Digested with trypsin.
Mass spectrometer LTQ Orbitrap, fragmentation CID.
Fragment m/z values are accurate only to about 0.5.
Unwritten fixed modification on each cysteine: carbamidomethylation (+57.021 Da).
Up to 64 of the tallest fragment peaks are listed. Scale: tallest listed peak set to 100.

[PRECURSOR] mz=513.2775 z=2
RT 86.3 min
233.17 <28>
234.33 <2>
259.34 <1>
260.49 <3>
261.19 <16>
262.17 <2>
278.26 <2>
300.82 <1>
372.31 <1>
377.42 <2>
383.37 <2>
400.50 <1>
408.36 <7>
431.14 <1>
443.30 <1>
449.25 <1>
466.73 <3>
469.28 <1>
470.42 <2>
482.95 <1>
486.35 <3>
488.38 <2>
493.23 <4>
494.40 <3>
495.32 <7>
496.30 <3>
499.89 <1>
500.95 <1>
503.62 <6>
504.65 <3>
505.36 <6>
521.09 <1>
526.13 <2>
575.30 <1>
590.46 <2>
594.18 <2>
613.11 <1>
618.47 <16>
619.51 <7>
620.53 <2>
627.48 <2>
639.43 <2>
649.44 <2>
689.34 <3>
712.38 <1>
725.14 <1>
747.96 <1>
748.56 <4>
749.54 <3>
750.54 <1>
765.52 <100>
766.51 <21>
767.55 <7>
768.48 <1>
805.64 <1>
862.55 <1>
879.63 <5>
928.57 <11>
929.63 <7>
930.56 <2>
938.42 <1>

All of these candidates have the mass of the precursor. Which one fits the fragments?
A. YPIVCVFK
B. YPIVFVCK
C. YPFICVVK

YPFICVVK (C). Totals of matched b and y ions: 5 for A, 6 for B and 9 for C.

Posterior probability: 98%
Matched peaks: y6 765.52; a2 233.17; y6 13C 766.51; b2 261.19; y5 618.47; y5 13C 619.51; b3 408.36; y4 505.36; b7 879.63; y6-NH3 748.56; y6-NH3 13C 749.54